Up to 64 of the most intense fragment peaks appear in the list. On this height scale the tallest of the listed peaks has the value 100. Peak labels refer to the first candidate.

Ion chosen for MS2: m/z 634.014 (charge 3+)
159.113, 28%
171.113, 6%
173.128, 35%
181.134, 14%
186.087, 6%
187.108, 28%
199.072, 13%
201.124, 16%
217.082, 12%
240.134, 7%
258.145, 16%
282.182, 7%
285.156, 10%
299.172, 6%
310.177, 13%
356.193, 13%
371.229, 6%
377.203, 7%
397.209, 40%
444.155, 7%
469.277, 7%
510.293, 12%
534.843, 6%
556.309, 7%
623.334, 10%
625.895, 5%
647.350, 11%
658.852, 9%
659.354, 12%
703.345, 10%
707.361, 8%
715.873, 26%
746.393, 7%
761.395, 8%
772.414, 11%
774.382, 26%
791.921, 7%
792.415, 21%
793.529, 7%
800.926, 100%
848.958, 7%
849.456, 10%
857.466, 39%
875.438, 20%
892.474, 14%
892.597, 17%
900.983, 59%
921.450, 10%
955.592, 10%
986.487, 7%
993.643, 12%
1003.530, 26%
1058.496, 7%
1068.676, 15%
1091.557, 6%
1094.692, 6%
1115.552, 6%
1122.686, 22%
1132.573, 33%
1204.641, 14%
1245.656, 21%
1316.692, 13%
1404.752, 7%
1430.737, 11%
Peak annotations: 159.113: a2, 171.113: internal IG, 186.087: internal NA, 187.108: b2, 240.134: internal EK-H2O, 258.145: internal EK, 282.182: b3-H2O, 285.156: internal GLN, 299.172: internal LNA, 310.177: y2, 356.193: internal GLNA, 371.229: internal LEK, 397.209: y3, 510.293: y4, 623.334: y10++, 647.350: y5, 658.852: y11++, 659.354: y11++ 13C, 707.361: y12-NH3++, 715.873: y12++, 761.395: y6, 772.414: y13++, 791.921: y14-H2O++, 792.415: y14-NH3++, 800.926: y14++, 848.958: y15-NH3++, 849.456: y15-NH3++ 13C, 857.466: y15++, 875.438: y7, 892.474: y16-NH3++, 900.983: y16++, 1003.530: y8, 1115.552: y9-NH3, 1132.573: y9, 1245.656: y10, 1316.692: y11, 1430.737: y12
Peptide candidates: {"VSIGLNALEKNNHISYK": "very high"}
Chemical formula: C84H138N24O26; Calculated mass: 1899.0214 Da; Bond coverage: 15 of 16; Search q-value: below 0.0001; Protein: Allergen V5/Tpx-1 family protein (Fjoh_4541, A5FB75); Location: 43-59; Measured neutral mass: 1899.020 Da; Order not fixed by the main ion series: Y16-K17
Probable second peptide in the scan: SIIIRPIVTEK, charge 2, m/z 634.90; its peaks: 201.124: b2, 377.203: y3, 793.529: b7, 892.597: b8, 955.592: y8, 993.643: b9, 1068.676: y9, 1122.686: b10

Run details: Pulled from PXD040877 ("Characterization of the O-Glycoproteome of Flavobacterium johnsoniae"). Taxonomy: Flavobacterium johnsoniae UW101. Experimental condition: strain: UW101; extract: SDS-PAGE gel bands, trypsin digest. The proteins underwent trypsin digestion. The peptides were measured on Orbitrap Fusion Lumos.